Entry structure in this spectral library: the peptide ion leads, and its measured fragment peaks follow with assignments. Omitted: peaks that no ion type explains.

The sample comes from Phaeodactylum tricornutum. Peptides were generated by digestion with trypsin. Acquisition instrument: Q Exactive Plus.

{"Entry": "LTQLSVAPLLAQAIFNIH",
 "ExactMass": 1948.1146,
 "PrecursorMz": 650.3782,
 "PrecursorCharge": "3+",
 "ms2": {"156.076": [100, "y1+"], "215.138": [21, "b2+"], "269.158": [25, "y2+"], "282.178": [19, "int APL"], "325.184": [22, "b3-H2O+"], "375.202": [22, "int IFN"], "530.269": [57, "y4+"], "624.365": [24, "b6-H2O+"], "643.353": [29, "y5+"], "695.408": [23, "b7-H2O+"], "713.415": [20, "b7+"], "714.395": [29, "y6+"], "825.426": [25, "y7-NH3+"], "913.490": [20, "y8+"]}}
Chance of being right: 99%

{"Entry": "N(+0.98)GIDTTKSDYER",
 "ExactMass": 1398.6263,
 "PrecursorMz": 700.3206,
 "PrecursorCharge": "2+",
 "ms2": {"136.075": [22, "imm Y"], "173.055": [15, "b2+"], "175.118": [68, "y1+"], "229.117": [13, "int ID"], "230.149": [13, "int TK"], "258.143": [30, "a3+"], "286.139": [20, "b3+"], "401.164": [22, "b4+"], "467.223": [69, "y3+"], "500.239": [25, "y8++"], "548.747": [16, "b10++"], "549.241": [12, "y9-NH3++"], "557.750": [53, "y9++"], "582.251": [23, "y4+"], "614.294": [14, "y10++"], "642.805": [37, "y11++"], "669.281": [100, "y5+"], "691.309": [27, "p-H2O++"], "691.808": [35, "p-NH3++"], "797.375": [66, "y6+"], "898.422": [83, "y7+"], "999.470": [53, "y8+"], "1096.483": [14, "b10+"], "1114.496": [81, "y9+"]}}
Chance of being right: 99%